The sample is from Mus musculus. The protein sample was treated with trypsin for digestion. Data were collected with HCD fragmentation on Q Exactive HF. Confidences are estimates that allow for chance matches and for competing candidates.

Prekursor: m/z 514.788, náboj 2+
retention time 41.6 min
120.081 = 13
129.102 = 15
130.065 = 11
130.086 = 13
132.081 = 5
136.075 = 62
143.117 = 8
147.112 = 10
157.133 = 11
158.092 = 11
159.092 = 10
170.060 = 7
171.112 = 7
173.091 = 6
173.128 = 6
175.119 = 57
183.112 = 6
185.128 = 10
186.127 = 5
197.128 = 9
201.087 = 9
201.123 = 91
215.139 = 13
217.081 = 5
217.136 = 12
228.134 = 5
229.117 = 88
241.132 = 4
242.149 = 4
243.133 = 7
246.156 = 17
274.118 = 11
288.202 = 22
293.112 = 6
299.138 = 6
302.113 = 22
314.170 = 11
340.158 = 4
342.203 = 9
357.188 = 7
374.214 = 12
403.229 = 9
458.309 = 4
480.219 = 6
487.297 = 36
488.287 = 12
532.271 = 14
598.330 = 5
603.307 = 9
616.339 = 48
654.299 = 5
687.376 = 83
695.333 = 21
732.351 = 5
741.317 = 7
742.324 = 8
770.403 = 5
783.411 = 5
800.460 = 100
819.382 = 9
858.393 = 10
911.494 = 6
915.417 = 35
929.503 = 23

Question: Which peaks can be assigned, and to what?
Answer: 157.133: internal LA-28; 158.092: y1-17; 173.091: internal AE-28; 175.119: y1; 185.128: internal LA; 201.087: internal AE; 201.123: a2; 215.139: internal EL-28; 229.117: b2; 242.149: internal LQ; 243.133: internal EL; 246.156: y2; 314.170: internal ELA; 342.203: b3; 357.188: y3-17; 374.214: y3; 487.297: y4; 598.330: y5-18; 616.339: y5; 687.376: y6; 800.460: y7; 911.494: y8-18; 929.503: y8

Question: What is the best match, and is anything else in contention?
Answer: VELAELQAR
How sure: almost certain, 99%